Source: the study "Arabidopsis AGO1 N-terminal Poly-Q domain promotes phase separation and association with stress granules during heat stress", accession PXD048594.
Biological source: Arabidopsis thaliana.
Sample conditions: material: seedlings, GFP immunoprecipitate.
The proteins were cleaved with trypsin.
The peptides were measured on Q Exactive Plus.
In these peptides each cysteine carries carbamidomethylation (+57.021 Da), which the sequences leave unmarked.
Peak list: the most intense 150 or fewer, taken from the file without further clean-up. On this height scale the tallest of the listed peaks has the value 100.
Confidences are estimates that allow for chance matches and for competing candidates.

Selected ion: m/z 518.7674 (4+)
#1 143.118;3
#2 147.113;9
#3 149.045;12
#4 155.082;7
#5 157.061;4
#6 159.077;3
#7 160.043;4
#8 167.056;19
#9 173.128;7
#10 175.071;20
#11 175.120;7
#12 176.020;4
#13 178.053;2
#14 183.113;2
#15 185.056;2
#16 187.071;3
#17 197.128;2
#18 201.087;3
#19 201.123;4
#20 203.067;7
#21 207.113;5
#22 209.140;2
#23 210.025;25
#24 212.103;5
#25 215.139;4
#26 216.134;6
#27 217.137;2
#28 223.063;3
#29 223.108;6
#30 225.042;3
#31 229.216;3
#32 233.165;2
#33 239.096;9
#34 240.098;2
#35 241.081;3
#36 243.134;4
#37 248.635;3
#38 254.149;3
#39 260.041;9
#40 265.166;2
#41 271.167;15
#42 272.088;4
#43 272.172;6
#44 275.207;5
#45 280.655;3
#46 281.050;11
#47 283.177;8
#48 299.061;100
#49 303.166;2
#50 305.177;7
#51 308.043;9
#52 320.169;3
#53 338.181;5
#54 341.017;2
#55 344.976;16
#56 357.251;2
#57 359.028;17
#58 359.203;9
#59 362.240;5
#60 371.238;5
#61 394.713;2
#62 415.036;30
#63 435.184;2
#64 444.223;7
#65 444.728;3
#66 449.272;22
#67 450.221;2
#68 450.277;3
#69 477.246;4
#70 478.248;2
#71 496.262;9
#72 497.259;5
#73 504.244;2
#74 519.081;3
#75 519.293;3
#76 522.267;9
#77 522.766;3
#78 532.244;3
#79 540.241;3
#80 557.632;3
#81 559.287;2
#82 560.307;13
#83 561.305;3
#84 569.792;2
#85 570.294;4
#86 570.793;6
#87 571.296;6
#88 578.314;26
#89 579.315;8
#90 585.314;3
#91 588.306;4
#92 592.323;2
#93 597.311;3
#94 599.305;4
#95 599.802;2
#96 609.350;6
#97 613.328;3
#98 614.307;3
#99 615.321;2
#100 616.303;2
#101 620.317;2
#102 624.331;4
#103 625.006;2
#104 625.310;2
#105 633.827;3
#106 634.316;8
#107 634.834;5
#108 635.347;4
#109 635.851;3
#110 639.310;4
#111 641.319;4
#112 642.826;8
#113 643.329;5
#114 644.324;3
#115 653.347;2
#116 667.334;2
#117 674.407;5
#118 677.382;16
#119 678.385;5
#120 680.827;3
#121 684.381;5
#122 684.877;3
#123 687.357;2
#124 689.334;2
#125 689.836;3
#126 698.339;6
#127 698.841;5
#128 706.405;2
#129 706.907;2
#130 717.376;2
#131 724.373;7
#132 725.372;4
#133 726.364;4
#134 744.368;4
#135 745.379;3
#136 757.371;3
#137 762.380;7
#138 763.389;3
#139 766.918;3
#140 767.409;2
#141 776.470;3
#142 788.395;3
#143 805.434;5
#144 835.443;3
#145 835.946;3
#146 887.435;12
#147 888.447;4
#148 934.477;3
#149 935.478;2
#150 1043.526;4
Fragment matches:
147.113 y1 +K
275.207 y2 +K
362.240 y3 +S
449.272 y4 +S
578.314 y5 +E
677.382 y6 +V
805.434 y7 +Q
934.477 y8 +E
717.376 y12++
766.918 y13++ +V
835.443 y14++ +H
203.067 b2 +DS
540.241 b5 +SIH
639.310 b6 +V
767.409 b7 +K
569.792 b10++ +ELE
634.316 b11++ +E
698.339 b12++ +Q
216.134 y4-H2O++
560.307 y5-H2O
280.655 y5-H2O++
394.713 y7-NH3++
644.324 y11-H2O++
185.056 b2-H2O
272.088 b3-H2O
496.262 b9-H2O++
625.310 b11-H2O++
689.334 b12-H2O++
175.071 a2
303.166 internal SSK
320.169 internal SIH-H2O
338.181 internal SIH
450.277 y4 isotope
561.305 y5-H2O isotope
579.315 y5 isotope
678.385 y6 isotope
689.836 b12-H2O++ isotope
698.841 b12++ isotope
835.946 y14++ isotope
935.478 y8 isotope
Match: DSSIHVKELEEQVESSKK, 99%
Modifications: none; Chemical formula: C87H146N24O34; Theoretical neutral mass: 2071.0433 Da; Mass error: -1.4 ppm; Share of listed intensity explained: 27%; Bond coverage: 13 of 17; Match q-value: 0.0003; Residues whose order the peaks leave open: D1-S2, S3-I4, E8-E10